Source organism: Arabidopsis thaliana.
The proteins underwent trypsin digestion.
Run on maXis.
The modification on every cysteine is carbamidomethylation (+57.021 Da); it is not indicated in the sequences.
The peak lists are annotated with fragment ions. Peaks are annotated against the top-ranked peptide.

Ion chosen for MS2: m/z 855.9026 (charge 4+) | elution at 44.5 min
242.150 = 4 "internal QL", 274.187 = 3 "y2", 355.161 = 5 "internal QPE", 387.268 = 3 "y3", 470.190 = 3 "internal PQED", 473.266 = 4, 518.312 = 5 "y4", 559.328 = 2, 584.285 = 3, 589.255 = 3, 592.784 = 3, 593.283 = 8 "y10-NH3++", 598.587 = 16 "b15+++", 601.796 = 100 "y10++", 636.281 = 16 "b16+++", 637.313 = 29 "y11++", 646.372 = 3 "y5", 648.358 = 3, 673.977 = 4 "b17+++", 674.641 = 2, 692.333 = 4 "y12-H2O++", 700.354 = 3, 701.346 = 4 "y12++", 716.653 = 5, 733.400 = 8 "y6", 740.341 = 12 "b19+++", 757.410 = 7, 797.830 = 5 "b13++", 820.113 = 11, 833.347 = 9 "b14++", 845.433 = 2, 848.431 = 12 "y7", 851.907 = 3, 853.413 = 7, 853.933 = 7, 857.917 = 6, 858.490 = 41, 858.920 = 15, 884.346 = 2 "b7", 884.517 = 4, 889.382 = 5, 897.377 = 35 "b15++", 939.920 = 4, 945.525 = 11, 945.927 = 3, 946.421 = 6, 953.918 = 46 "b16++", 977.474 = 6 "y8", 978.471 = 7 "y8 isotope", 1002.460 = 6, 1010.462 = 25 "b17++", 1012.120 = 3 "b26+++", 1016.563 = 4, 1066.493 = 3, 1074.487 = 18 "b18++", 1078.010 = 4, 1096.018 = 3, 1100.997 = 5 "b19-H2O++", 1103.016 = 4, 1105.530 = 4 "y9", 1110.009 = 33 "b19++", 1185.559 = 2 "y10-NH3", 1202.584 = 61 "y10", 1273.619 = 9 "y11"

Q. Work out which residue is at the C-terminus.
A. R, arginine.

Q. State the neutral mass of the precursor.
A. Using (m/z − 1.00728) × 4, the mass is 3419.581 Da.

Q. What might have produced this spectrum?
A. NM[+15.9949]GYHHQPEHEAFAQLLQAPQEDSQMLVR (prob. 98%)

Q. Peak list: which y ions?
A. y2, y3, y4, y5, y6, y7, y8, y9, y10, y11 and y12.

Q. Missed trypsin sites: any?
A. No missed sites.